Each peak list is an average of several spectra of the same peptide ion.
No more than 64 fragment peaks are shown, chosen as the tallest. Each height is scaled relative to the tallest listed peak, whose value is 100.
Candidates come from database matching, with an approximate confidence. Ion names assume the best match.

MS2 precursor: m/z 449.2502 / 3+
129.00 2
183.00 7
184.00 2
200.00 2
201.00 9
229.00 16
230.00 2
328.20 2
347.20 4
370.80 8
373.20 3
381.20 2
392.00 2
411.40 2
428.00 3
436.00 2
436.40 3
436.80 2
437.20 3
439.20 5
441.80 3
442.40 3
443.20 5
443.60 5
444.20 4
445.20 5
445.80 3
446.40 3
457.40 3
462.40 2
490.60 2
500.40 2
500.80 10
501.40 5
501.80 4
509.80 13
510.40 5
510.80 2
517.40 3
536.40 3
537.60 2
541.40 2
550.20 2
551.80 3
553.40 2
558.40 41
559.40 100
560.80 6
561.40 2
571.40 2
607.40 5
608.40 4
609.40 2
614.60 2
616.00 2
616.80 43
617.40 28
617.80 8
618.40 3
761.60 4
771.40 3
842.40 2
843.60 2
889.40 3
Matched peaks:
y10++ 559.40
y11++ 616.80
b2 229.00
y9++ 509.80
a2 201.00
b4-H2O 439.20
y3 347.20
b4 457.40
y5 517.40
y8 889.40
y7++ 381.20
b3 328.20
Sequence: IDVEKPFAVAKE
ID confidence: 99%
Could also be: none
Mods: none
Order not fixed by the main ion series: P6-F7, A8-V9, A10-E12

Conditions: This one is from Danio rerio. Frag. method: CID. Expect fragment mass errors of up to 0.5 m/z.